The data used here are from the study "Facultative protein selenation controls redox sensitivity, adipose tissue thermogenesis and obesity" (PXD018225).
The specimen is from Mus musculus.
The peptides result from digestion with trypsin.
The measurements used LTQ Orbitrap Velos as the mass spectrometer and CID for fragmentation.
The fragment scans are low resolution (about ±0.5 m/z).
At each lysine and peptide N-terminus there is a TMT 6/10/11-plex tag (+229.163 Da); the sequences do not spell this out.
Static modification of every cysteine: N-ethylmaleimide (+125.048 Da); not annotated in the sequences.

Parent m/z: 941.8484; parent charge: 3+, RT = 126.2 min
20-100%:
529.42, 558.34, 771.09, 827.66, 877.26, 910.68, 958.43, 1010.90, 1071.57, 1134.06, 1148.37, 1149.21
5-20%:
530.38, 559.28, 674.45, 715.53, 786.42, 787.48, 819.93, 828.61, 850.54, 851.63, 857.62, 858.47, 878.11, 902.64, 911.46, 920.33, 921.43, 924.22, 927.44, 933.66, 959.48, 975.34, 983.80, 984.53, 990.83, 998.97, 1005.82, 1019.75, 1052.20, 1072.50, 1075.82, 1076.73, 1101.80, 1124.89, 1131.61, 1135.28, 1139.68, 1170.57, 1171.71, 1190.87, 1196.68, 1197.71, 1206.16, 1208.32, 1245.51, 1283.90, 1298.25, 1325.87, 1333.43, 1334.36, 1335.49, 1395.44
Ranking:
1) ALDWEREPSVQLVLTALDGGTPAR (prob. 99%)
Elemental formula: C122[13C]4H204N33[15N]O39; Calculated mass: 2822.5129 Da; Share of listed intensity explained: 60%; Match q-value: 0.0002; Source protein: Protocadherin gamma-C3 (Pcdhgc3, Q91XX1); Protein positions: 201-224; Residues the ladder does not order: A1-D3, R6-Q11, L17-D18, T21-R24
What each peak is: 529.42: b3 | 530.38: b3 isotope | 558.34: y6 | 559.28: y6 isotope | 715.53: b4 | 771.09: b11^2+ | 786.42: y8 | 787.48: y8 isotope | 827.66: b12^2+ | 857.62: y9 | 877.26: b13^2+ | 933.66: b14^2+ | 958.43: y10 | 959.48: y10 isotope | 984.53: b15^2+ | 990.83: y19^2+ | 1019.75: b16^2+ | 1071.57: y11 | 1072.50: y11 isotope | 1134.06: b18^2+ | 1148.37: y21^2+ | 1170.57: y12 | 1171.71: y12 isotope | 1190.87: b20^2+ | 1283.90: y13